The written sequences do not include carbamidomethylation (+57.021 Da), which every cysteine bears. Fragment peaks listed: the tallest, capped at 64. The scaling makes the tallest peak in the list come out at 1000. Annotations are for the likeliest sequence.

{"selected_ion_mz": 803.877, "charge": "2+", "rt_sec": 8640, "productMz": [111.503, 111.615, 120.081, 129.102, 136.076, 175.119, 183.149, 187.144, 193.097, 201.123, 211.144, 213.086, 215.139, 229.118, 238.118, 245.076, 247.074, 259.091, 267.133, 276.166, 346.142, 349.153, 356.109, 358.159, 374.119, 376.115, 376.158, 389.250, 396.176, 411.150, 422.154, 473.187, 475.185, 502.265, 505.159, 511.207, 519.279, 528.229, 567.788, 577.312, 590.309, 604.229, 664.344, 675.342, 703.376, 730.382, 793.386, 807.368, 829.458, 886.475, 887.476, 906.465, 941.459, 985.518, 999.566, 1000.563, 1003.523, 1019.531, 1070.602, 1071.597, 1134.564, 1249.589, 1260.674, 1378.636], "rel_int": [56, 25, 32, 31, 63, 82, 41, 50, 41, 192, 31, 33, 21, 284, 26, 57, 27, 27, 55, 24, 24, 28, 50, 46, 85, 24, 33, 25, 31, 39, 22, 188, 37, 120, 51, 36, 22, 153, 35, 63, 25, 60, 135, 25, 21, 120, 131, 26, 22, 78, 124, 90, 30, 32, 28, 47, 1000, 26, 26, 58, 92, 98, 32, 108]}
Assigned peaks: y1 +R = 175.119 | y2 +T = 276.166 | y3 +L = 389.250 | y5 +GM = 577.312 | y6 +S = 664.344 | y7 +E = 793.386 | y8 +I = 906.465 | y9 +P = 1003.523 | y9^2 = 502.265 | y10 +M = 1134.564 | y10^2 = 567.788 | y11 +D = 1249.589 | y12 +E = 1378.636 | b2 +VE = 229.118 | b3 +E = 358.159 | b4 +D = 473.187 | b5 +M = 604.229 | y9-H2O = 985.518 | a2 = 201.123 | internal PI-CO = 183.149 | internal LT-CO = 187.144 | internal PI = 211.144 | internal LT = 215.139 | internal ED = 245.076 | internal DM = 247.074 | internal EE = 259.091 | internal EED-H2O = 356.109 | internal EED = 374.119 | internal EDM = 376.115 | internal EEDM = 505.159
Top candidate: VEEDMPIESGMLTR (almost certain)
Explained intensity: 69% | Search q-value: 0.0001 | Neutral mass: 1605.739 Da | Order taken from the database: V1-E2, G10-M11

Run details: Conditions of this sample: organism: Synechococcus; treatment: uninfected. Digestion was done with trypsin. Data were collected with HCD fragmentation on Q Exactive.